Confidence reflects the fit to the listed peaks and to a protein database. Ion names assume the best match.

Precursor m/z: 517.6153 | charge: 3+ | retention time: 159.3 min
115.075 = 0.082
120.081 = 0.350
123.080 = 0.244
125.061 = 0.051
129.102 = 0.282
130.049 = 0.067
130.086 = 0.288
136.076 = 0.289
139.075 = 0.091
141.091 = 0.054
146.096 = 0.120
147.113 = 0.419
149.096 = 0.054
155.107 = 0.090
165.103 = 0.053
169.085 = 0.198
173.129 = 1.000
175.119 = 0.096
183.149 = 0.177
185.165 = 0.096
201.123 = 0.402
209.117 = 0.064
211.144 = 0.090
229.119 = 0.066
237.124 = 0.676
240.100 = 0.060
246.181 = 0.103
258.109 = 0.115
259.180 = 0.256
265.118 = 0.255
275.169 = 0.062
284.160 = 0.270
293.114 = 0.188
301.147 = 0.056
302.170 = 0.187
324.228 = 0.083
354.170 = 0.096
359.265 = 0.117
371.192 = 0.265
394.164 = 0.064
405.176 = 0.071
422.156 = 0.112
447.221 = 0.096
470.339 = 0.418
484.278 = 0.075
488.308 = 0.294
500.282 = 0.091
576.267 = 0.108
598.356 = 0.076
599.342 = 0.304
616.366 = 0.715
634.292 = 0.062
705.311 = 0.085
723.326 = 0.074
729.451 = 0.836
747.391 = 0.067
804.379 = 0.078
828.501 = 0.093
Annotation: y1 +K = 147.113; y2 +V = 246.181; y3 +L = 359.265; y4 +E = 488.308; y5 +Q = 616.366; y6 +L = 729.451; b2 +SL = 201.123; b3 +T = 302.170; b6 +YEE = 723.326; y1-H2O = 129.102; y1-NH3 = 130.086; y5-H2O = 598.356; y5-NH3 = 599.342; b3-H2O = 284.160; b4-H2O = 447.221; b5-H2O = 576.267; b6-H2O = 705.311; b7-H2O = 804.379; a2 = 173.129; internal EV = 229.119; internal TY-CO = 237.124; internal QE-H2O = 240.100; internal QE = 258.109; internal TY = 265.118; internal YE = 293.114; internal LQE = 371.192; internal YEE = 422.156; internal LQEL = 484.278; Y immonium = 136.076
Top candidate: SLTYEEVLQELVK
Certainty: high
Elemental formula: C70H115N15O24
Explained intensity: 70%
Bonds covered: 9 of 12
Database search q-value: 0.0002
Protein: Rab11 family-interacting protein 2 (Rab11fip2, G3XA57)
Location: 450-462
Taxon: Mus musculus
Order taken from the database: S1-L2, Y4-E6

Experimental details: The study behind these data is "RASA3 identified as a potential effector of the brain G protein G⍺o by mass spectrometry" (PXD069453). The sample was sourced from Mus musculus. Conditions of this sample: material: whole brain lysate immunoprecipitate; treatment: anti-Gαo IP, GDP; dose: 100 µM nucleotide; extract: gel plug in-gel tryptic digest. Digestion: trypsin. For these measurements the instrument was Q Exactive Plus.